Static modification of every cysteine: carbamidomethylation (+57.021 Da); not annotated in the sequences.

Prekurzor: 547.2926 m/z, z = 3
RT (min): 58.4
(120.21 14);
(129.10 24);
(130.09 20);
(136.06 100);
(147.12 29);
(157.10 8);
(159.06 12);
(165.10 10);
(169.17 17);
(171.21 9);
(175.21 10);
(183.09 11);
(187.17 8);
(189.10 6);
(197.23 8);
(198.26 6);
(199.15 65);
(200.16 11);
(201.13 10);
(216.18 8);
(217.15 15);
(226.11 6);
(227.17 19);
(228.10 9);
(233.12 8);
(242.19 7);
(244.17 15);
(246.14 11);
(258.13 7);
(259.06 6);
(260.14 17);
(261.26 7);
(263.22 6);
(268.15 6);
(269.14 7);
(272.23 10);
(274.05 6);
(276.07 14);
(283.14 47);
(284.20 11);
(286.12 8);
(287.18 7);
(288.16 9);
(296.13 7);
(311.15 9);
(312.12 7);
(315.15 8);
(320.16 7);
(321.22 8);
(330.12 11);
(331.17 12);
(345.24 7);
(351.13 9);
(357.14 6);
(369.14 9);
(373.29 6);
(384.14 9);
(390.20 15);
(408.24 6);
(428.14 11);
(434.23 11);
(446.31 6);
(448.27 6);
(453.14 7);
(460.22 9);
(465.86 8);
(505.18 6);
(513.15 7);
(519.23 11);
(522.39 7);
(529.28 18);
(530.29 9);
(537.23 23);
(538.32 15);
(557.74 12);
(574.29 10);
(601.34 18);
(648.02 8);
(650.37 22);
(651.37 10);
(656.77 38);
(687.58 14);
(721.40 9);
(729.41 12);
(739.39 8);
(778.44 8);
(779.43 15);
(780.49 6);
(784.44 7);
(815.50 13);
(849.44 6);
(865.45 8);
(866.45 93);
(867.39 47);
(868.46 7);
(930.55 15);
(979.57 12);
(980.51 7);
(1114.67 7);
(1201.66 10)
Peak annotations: 147.12 (y1+ +K), 260.14 (y2+ +I), 331.17 (y3+ +A), 460.22 (y4+ +E), 574.29 (y5+ +N), 687.58 (y6+ +L), 815.50 (y7+ +K), 408.24 (y7++), 930.55 (y8+ +D), 465.86 (y8++), 522.39 (y9++ +L), 1114.67 (y10+ +A), 557.74 (y10++), 1201.66 (y11+ +S), 601.34 (y11++), 311.15 (b2+ +YF), 129.10 (y1-H2O+), 242.19 (y2-H2O+), 283.14 (a2+), 120.21 (imm(F)), 136.06 (imm(Y))
Hits:
  YFQSALDKLNEAIK: 0.99
Theoretical neutral mass: 1638.8617 Da; Mass error: -3.5 ppm; Share of listed intensity explained: 28%; Cleavages seen: 12 of 13; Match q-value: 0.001; Species: Homo sapiens; Observed mass: 1638.856 Da; Cleavage: one end was not made by the enzyme

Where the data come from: Derived from Homo sapiens. Recorded for this sample: run type: fraction series; strain: HCCLM3; material: cultured cells; health: hepatocellular carcinoma; medium: DMEM with 10% fetal bovine serum; extract: whole-cell lysate tryptic peptides, high-pH reversed-phase fractionated; fraction: 1. Digestion enzyme: trypsin. MS instrument: Q Exactive HF | fragmentation: HCD. Fragment tolerance: 0.5 m/z.